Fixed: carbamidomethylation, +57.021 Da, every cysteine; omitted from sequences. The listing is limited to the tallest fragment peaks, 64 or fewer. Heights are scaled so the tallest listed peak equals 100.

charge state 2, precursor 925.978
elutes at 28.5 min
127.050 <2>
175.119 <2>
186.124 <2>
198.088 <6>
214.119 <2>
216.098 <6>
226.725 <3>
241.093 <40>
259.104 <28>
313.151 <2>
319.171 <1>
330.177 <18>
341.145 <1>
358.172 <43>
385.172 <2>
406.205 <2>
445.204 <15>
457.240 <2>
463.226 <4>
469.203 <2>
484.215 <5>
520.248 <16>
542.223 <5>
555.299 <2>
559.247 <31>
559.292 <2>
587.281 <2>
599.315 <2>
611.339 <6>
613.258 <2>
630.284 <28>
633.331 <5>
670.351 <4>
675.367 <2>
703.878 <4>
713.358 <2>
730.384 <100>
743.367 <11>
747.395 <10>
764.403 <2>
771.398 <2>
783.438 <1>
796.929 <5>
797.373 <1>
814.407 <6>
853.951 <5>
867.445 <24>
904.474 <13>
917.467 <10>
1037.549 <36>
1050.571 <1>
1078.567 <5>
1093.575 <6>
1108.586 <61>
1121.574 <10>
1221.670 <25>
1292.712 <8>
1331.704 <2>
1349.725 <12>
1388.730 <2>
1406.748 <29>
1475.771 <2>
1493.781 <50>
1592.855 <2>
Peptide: [+43.0058]-TNVSGGAIALGHPLGGSGSR (high)
Chemical formula: C76H127N27O27; Calculated mass: 1849.9395 Da; Intensity explained: 92%; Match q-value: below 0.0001; Neutral mass: 1849.941 Da; Residues the ladder does not order: L10-G11, G18-S19
Fragment ions: 175.119 [y1]; 319.171 [y3]; 406.205 [y4]; 463.226 [y5]; 520.248 [y6]; 633.331 [y7]; 730.384 [y8]; 867.445 [y9]; 1037.549 [y11]; 1108.586 [y12]; 1221.670 [y13]; 611.339 [y13(2+)]; 1292.712 [y14]; 1349.725 [y15]; 675.367 [y15(2+)]; 1406.748 [y16]; 703.878 [y16(2+)]; 1493.781 [y17]; 747.395 [y17(2+)]; 1592.855 [y18]; 796.929 [y18(2+)]; 853.951 [y19(2+)]; 259.104 [b2]; 358.172 [b3]; 445.204 [b4]; 559.247 [b6]; 630.284 [b7]; 743.367 [b8]; 814.407 [b9]; 1121.574 [b12]; 1331.704 [b14]; 1388.730 [b15]; 713.358 [y8-17]; 1475.771 [y17-18]; 241.093 [b2-18]; 341.145 [b3-17]; 484.215 [b5-18]; 542.223 [b6-17]; 613.258 [b7-17]; 797.373 [b9-17]; 330.177 [a3]; 1093.575 [a12]; 917.467 [precursor-17(2+)]; 186.124 [int(NV-28)]; 214.119 [int(NV)]

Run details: Biological source: Mus musculus. Biotinylated probe pulldowns from NIH3T3 cell lysates; on-bead reduction, alkylation and trypsin digestion; C18 stage-tip desalting; TMT6/TMT10 labelling or label-free; Orbitrap Eclipse with real-time search and Q Exactive HF. Experimental condition: strain: NIH3T3; material: cell lysate; extract: biotinylated 20(S)-hydroxycholesterol probe pulldown. Digestion of the proteins employed trypsin. Precursors were fragmented using HCD.